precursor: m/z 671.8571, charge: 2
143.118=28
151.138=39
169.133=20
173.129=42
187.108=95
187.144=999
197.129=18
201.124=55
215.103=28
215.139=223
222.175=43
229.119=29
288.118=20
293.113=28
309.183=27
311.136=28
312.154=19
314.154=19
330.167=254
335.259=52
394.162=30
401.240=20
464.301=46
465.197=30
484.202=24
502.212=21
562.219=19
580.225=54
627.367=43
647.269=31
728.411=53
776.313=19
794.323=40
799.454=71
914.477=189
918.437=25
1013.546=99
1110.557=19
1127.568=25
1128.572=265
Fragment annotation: {"151.138": "y1", "187.108": "DV-CO internal", "187.144": "a2", "197.129": "b2-H2O", "201.124": "LD-CO internal", "215.103": "DV internal", "215.139": "b2", "222.175": "y2", "229.119": "LD internal", "288.118": "DAT internal", "293.113": "YE internal", "312.154": "b3-H2O", "330.167": "b3", "335.259": "y3", "394.162": "TYE internal", "464.301": "y4", "465.197": "ATYE internal", "627.367": "y5", "728.411": "y6", "799.454": "y7", "914.477": "y8", "1013.546": "y9", "1110.557": "y10-H2O", "1128.572": "y10"}
Ranked matches:
1. TLDVDATYEIAK(+4.03) | 99%
Calculated mass: 1341.6966 Da
Error: +2.3 ppm
Intensity explained: 86%
Protein match: DNA ligase 1 (LIG1, P18858)
Species: Homo sapiens
Observed mass: 1341.700 Da
Residues the ladder does not order: T1-L2

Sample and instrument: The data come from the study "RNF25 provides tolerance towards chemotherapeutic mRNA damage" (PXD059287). The sample material stems from Homo sapiens. Sample details: strain: HAP1; material: cells; dose: 5 µM; time: 4 hours; extract: diGly (ubiquitin remnant) peptide enrichment. Digestion enzyme: trypsin. Precursors were fragmented using HCD; instrument: Q Exactive Plus.